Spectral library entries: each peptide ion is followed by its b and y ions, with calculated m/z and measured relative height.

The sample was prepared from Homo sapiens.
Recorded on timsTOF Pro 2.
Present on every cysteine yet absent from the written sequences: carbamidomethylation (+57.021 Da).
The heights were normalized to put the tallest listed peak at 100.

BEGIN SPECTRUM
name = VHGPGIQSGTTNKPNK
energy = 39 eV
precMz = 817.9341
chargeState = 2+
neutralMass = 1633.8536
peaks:
[237.135, 44] b2
[358.208, 100] y3
[561.314, 27] b6
[689.373, 44] b7
[802.442, 48] y7
[859.463, 24] y8
[934.474, 27] b10
[946.495, 6] y9
[1074.554, 48] y10
[1277.660, 27] b13
[1341.712, 30] y13
[1398.734, 34] y14
END SPECTRUM

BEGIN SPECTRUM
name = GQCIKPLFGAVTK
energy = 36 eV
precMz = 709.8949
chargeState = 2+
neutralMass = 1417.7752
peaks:
[248.160, 60] y2
[346.118, 67] b3
[347.229, 28] y3
[459.202, 100] b4
[475.287, 76] y5
[587.297, 42] b5
[735.440, 18] y7
[832.493, 75] y8
[944.502, 62] b8
[960.588, 76] y9
[1001.524, 28] b9
[1072.561, 20] b10
[1073.672, 15] y10
[1171.629, 25] b11
[1233.702, 15] y11
[1272.677, 44] b12
END SPECTRUM

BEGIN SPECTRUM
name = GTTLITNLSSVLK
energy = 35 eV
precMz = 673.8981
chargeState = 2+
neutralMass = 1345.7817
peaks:
[260.197, 96] y2
[373.208, 54] b4
[486.292, 74] b5
[533.329, 51] y5
[646.413, 49] y6
[760.456, 50] y7
[814.467, 31] b8
[861.504, 100] y8
[901.499, 62] b9
[974.588, 70] y9
[1087.672, 18] y10
END SPECTRUM

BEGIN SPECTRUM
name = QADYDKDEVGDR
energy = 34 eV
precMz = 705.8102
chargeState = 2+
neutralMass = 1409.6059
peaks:
[347.167, 68] y3
[446.236, 88] y4
[478.193, 94] b4
[575.278, 38] y5
[690.305, 80] y6
[818.400, 84] y7
[933.427, 86] y8
[1096.491, 100] y9
[1211.517, 55] y10
[1236.501, 41] b11
END SPECTRUM

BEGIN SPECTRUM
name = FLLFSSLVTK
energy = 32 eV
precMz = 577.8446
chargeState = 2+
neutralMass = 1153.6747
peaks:
[261.160, 71] b2
[347.229, 77] y3
[521.312, 100] b4
[547.345, 51] y5
[634.377, 47] y6
[781.445, 88] y7
[894.529, 91] y8
[1007.614, 21] y9
END SPECTRUM